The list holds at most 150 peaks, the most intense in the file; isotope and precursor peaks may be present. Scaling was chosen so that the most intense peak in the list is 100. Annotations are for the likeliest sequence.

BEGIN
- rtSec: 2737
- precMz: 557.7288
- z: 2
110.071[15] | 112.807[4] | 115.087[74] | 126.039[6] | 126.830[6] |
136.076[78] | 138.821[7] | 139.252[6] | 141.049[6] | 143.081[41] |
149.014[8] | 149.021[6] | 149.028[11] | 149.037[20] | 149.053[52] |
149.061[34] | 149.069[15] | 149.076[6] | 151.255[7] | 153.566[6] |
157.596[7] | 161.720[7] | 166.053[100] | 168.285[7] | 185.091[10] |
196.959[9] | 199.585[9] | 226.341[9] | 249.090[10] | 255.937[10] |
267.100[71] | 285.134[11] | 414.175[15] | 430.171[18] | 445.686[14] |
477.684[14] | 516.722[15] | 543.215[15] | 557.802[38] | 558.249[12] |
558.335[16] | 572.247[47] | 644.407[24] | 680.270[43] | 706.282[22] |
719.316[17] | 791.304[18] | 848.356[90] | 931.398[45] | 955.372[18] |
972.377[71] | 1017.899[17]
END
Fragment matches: 110.071 imm. H | 115.087 a2 | 136.076 imm. Y | 143.081 b2 | 166.053 y1 | 249.090 y2-18 | 267.100 y2 | 285.134 int(HF) | 414.175 int(EHF) | 430.171 int(YEH) | 477.684 y7-18^2 | 543.215 y4 | 572.247 b5 | 680.270 y5 | 719.316 b6 | 791.304 y6-18 | 848.356 b7 | 931.398 b8-18 | 972.377 y7
Hits:
#1 AAYEHFETM[Oxidation], probability 99%
Modified residues: oxidation on M9
Elemental formula: C49H67N11O17S
Calculated monoisotopic mass: 1113.4437 Da
Mass error: -0.6 ppm
Backbone bonds with an ion: 6 of 8
Organism: Homo sapiens
Precursor neutral mass: 1113.443 Da

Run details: Sample origin: Homo sapiens. The spectra come from peptides that were not subjected to protease digestion. Instrument = Orbitrap Fusion Lumos.